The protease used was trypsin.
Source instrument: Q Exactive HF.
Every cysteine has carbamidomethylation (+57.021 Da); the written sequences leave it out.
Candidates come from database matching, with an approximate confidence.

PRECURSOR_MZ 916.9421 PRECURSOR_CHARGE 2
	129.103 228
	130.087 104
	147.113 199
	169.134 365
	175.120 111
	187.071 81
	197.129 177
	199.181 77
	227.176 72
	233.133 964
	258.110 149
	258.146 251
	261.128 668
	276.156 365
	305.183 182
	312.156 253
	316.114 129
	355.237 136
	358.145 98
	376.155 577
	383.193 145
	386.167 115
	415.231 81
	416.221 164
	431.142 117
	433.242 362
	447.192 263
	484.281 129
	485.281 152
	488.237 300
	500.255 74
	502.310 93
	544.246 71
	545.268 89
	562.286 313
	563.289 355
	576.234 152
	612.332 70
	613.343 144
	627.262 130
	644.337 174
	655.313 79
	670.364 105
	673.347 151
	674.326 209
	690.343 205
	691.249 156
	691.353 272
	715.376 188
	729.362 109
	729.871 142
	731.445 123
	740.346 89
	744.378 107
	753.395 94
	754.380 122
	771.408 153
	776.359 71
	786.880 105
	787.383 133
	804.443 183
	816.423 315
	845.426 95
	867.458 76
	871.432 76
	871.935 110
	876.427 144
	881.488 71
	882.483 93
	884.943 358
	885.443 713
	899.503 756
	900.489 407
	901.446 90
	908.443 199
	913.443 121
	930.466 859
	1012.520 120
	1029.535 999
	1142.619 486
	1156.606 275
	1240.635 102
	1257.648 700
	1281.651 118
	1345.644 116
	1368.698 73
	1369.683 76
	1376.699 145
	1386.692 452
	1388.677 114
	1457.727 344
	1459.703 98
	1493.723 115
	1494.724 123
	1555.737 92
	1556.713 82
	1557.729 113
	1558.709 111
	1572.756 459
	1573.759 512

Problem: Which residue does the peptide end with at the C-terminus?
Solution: Lysine, K.

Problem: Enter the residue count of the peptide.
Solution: Its length is 16 residues.

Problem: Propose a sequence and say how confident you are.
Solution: M[Oxidation]LDAEDIVNTARPDEK (high, 99%)

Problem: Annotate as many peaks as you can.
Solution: 129.103 = y1-H2O; 130.087 = y1-NH3; 147.113 = y1; 187.071 = int(DA); 197.129 = b2-CH4SO; 233.133 = a2; 258.146 = y2-H2O; 261.128 = b2; 276.156 = y2; 312.156 = b3-CH4SO; 316.114 = int(DAE); 358.145 = b3-H2O; 376.155 = b3; 383.193 = b4-CH4SO; 431.142 = int(DAED); 447.192 = b4; 488.237 = y4; 576.234 = b5; 627.262 = b6-CH4SO; 644.337 = y5; 715.376 = y6; 729.362 = y13^2+; 740.346 = b7-CH4SO; 786.880 = y14^2+; 787.383 = y14^2+ 13C; 816.423 = y7; 884.943 = precursor-CH4SO^2+; 885.443 = precursor-CH4SO^2+ 13C; 913.443 = y8-NH3; 930.466 = y8; 1029.535 = y9; 1142.619 = y10; 1257.648 = y11; 1281.651 = b12-CH4SO; 1345.644 = b12; 1386.692 = y12; 1457.727 = y13; 1493.723 = b14-CH4SO; 1494.724 = b14-CH4SO 13C; 1555.737 = y14-NH3; 1557.729 = b14; 1572.756 = y14; 1573.759 = y14 13C

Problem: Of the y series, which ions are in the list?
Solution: y1, y2, y4, y5, y6, y7, y8, y9, y10, y11, y12, y13 and y14.